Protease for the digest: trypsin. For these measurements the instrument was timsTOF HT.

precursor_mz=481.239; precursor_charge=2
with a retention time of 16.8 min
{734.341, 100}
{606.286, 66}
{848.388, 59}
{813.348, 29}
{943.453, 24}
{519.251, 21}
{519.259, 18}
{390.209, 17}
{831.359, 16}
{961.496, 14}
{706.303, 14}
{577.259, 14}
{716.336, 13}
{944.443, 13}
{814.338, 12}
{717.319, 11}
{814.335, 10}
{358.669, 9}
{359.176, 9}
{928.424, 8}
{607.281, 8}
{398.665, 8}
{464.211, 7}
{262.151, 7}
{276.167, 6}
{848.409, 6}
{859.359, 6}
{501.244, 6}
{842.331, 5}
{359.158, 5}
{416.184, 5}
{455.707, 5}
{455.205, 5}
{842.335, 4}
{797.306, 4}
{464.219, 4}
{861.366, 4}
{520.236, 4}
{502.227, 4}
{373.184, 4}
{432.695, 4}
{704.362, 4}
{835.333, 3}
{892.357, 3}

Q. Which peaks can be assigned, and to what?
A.
y(2) 262.151
y(3) 390.209
y(4) 519.251
y(5) 606.286
y(6) 734.341
y(7) 848.388
y(3)-NH3 373.184
y(4)-H2O 501.244
y(4)-NH3 502.227
y(6)-H2O 716.336
y(6)-NH3 717.319
y(6)-H2O²⁺ 358.669
y(6)-NH3²⁺ 359.158
y(7)-NH3 831.359
y(7)-NH3²⁺ 416.184

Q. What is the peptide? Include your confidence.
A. LNQSEQSR
Est. probability: 99%

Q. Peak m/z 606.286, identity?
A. The identity of the m/z 606.286 peak is y(5): the last 5 residues (SEQSR), charge 1+.

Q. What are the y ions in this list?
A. y2, y3, y4, y5, y6 and y7.